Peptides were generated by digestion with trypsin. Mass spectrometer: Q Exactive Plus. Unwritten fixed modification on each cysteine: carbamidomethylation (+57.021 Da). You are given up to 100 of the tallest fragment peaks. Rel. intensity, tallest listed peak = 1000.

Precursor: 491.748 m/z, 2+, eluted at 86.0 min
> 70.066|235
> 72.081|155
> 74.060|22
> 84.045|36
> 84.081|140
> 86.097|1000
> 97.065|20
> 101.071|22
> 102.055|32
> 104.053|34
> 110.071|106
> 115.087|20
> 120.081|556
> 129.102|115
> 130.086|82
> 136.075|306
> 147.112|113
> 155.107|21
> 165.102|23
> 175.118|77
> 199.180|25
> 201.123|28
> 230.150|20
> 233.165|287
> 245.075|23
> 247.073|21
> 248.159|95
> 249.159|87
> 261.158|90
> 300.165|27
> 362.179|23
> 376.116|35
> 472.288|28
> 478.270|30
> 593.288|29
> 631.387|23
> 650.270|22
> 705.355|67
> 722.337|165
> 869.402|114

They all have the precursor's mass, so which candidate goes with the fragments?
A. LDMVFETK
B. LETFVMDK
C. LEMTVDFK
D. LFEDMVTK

LFEDMVTK, listed as D.

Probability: 99%
Peaks accounted for:
m/z 72.081: V immonium
m/z 74.060: T immonium
m/z 84.045: E-H2O immonium
m/z 84.081: K-NH3 immonium
m/z 86.097: L/I immonium
m/z 102.055: E immonium
m/z 104.053: M immonium
m/z 120.081: F immonium
m/z 129.102: y1-H2O
m/z 130.086: y1-NH3
m/z 147.112: y1
m/z 201.123: int. VT
m/z 230.150: y2-H2O
m/z 233.165: a2
m/z 245.075: int. ED
m/z 247.073: int. DM
m/z 248.159: y2
m/z 261.158: b2
m/z 376.116: int. EDM
m/z 478.270: y4
m/z 593.288: y5
m/z 722.337: y6
m/z 869.402: y7